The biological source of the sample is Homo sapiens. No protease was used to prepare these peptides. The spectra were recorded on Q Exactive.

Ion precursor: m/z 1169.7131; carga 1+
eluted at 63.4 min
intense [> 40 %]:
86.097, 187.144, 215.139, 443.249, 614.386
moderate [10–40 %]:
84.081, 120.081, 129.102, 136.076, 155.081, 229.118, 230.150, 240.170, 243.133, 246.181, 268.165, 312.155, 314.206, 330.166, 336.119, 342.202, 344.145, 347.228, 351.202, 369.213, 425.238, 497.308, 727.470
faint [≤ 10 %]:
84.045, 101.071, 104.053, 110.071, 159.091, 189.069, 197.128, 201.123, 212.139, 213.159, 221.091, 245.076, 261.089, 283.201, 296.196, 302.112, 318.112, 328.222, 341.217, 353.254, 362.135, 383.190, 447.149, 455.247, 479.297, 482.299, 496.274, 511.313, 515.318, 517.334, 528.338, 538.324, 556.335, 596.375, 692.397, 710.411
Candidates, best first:
#1 TLIDLPGITKV (confidence 0.99)
PTMs: none; Molecular formula: C54H96N12O16; Precursor error: -0.8 ppm; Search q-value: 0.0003
Marked peaks:
b2+	215.139
y6+	614.386
b4+	443.249
a2+	187.144
immonium L/I	86.097
int(TK)	230.150
int(PGITK)	497.308
int(LPG)	268.165
int(PGIT)	369.213
int(PG)	155.081
y3+	347.228
y7+	727.470
int(ID)	229.118
y2+	246.181
immonium K-NH3	84.081
int(LID)	342.202
b3+	328.222
b5+	556.335
b7+	710.411
int(ID-CO)	201.123
b5-H2O+	538.324
y6-H2O+	596.375
a5+	528.338
int(TK-H2O)	212.139
b7-H2O+	692.397
int(DLPG)	383.190
y5+	517.334